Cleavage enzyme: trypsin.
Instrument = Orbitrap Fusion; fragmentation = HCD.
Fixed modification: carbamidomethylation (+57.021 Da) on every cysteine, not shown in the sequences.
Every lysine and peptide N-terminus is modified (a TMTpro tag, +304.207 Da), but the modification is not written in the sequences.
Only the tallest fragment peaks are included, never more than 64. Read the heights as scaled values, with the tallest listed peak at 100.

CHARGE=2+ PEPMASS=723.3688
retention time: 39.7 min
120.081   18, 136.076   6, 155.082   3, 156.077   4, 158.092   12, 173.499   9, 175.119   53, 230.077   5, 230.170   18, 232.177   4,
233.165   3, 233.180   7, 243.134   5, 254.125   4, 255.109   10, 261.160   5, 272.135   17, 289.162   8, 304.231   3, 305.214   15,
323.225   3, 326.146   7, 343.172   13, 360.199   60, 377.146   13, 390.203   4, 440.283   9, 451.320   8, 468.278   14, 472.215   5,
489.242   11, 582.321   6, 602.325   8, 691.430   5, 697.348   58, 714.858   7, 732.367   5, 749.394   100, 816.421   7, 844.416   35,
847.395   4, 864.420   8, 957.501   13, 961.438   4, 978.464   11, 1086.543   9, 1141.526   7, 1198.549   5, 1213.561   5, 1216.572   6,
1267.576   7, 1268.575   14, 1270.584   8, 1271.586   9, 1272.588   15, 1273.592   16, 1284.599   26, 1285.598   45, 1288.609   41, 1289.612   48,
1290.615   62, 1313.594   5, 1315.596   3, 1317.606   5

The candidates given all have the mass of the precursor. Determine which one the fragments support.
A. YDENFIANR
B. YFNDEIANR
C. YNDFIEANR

(C)
Matched ions (b and y): 6 for A, 8 for B and 14 for C.

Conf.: high, 99%
Identified fragments:
749.394,y6
360.199,y3
697.348,b3
175.119,y1
844.416,b4
120.081,immonium F
272.135,y2-NH3
305.214,intact tag
468.278,b1
343.172,y3-NH3
377.146,int NDF
957.501,b5
158.092,y1-NH3
489.242,y4
978.464,y8
1086.543,b6
440.283,a1
864.420,y7
602.325,y5
289.162,y2
714.858,prec-NH3++
816.421,a4
582.321,b2
136.076,immonium Y
472.215,y4-NH3
243.134,int IE
230.077,int ND
261.160,int FI
732.367,y6-NH3
847.395,y7-NH3
961.438,y8-NH3
390.203,int FIE
233.165,int FI-CO